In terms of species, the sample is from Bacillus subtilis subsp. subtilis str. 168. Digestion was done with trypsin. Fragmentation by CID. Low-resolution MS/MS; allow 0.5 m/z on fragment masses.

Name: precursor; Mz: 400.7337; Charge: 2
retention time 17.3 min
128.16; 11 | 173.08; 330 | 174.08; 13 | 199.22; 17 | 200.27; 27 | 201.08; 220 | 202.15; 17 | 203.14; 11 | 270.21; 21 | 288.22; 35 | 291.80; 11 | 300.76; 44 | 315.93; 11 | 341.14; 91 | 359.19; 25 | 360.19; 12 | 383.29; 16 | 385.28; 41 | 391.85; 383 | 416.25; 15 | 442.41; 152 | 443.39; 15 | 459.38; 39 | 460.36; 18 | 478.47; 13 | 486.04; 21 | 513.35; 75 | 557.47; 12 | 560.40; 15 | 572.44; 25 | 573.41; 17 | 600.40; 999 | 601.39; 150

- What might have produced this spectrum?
  SISAGPIR
Certainty: near certain

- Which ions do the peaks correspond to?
  173.08 -> a2; 201.08 -> b2; 300.76 -> y6²⁺; 341.14 -> b4-H2O; 359.19 -> b4; 385.28 -> y3; 391.85 -> precursor-H2O²⁺; 442.41 -> y4; 443.39 -> y4 13C; 600.40 -> y6; 601.39 -> y6 13C

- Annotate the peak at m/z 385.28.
  Identity of m/z 385.28: y3 - the last 3 residues (PIR), charge 1+.